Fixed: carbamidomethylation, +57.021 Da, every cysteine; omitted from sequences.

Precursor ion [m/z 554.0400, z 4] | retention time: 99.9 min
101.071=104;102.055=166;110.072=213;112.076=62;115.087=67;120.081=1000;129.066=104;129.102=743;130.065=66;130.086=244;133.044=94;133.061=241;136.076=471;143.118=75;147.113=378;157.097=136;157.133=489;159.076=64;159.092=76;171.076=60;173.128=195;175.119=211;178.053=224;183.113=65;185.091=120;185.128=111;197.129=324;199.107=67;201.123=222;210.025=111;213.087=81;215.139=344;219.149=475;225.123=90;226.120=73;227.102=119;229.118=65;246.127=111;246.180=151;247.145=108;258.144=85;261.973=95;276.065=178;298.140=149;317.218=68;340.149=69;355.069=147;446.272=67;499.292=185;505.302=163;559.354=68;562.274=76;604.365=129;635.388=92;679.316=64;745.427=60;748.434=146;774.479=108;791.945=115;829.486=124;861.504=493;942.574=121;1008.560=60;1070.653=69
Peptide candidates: {"EIDCLSPEAQKLAEARLAAK": "probable"}
Modifications: only the fixed ones | Formula: C94H161N27O32S | Theoretical neutral mass: 2212.1522 Da | Share of listed intensity explained: 31% | Backbone bonds with an ion: 7 of 19 | Protein match: Leucine-rich repeat flightless-interacting protein 1 (LRRFIP1, Q32MZ4) | Residues: 11-30 | Order taken from the database: E1-L5, P7-E8, A9-Q10, A13-A19
Ion assignments: y1-H2O = 129.102, y1 = 147.113, a2 = 215.139, y1-NH3 = 130.086, y2-NH3 = 201.123, y14^3 = 499.292, a1 = 102.055, int PEA = 298.140, y14^2 = 748.434, y8 = 829.486, y9 = 942.574, y15^2 = 791.945, imm Q = 101.071, imm C(cam) = 133.044, y12^2 = 635.388, b2-H2O = 225.123, b3-H2O = 340.149, y10 = 1070.653

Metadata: The biological material was derived from Homo sapiens. Cytoplasmic protein fraction of PBMCs, tryptic digest, shotgun LC-MS/MS on a Q Exactive. Conditions of this sample: material: peripheral blood mononuclear cells; treatment: inflammatory stimulation plus dexamethasone; extract: cytoplasmic proteins. Digestion was done with trypsin. Which fragmentation method? HCD.